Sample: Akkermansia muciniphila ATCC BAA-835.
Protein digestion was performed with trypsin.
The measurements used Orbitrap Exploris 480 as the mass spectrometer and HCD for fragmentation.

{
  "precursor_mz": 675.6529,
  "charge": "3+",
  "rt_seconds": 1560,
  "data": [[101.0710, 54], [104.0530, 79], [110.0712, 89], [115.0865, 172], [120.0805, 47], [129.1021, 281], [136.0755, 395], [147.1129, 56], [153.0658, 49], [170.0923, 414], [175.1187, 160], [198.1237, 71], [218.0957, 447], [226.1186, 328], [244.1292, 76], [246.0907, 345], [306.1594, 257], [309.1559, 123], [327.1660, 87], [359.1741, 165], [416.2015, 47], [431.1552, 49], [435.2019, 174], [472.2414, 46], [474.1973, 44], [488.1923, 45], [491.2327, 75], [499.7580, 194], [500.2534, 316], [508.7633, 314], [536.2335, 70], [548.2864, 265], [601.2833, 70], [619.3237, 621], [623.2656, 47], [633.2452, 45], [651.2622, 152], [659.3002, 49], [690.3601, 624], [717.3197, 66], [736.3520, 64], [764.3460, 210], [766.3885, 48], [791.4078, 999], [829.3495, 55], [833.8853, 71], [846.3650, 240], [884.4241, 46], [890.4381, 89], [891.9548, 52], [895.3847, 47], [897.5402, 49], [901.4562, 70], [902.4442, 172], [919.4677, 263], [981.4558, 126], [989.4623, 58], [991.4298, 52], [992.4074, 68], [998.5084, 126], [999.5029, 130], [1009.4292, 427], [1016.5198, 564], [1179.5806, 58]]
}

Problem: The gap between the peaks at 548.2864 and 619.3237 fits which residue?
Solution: The residue mass of alanine (A) is 71.0371, which matches the gap of 71.0373.

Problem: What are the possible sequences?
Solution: NMIDKDEYPQTAAIEMR
How sure: 0.99

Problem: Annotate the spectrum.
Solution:
791.4078	y7
690.3601	y6
619.3237	y5
1016.5198	y9
218.0957	a2
1009.4292	b8
136.0755	imm Y
246.0907	b2
226.1186	PQ internal
500.2534	y9-NH3++
508.7633	y9++
548.2864	y4
919.4677	y8
306.1594	y2
846.3650	b7
499.7580	y9-H2O++
435.2019	y3
902.4442	y8-NH3
359.1741	b3
175.1187	y1
999.5029	y9-H2O iso1
998.5084	y9-H2O
309.1559	PQT-H2O internal
890.4381	y15++
327.1660	PQT internal
104.0530	imm M
244.1292	DK internal
198.1237	PQ-CO internal
833.8853	y14++
536.2335	KDEY internal
901.4562	y8-H2O
992.4074	b8-NH3
717.3197	b6
1179.5806	y10
101.0710	imm Q
472.2414	IDKD internal
474.1973	b4

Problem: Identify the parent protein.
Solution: Glutamate decarboxylase (Amuc_0372, B2UN99), residues 83 to 99.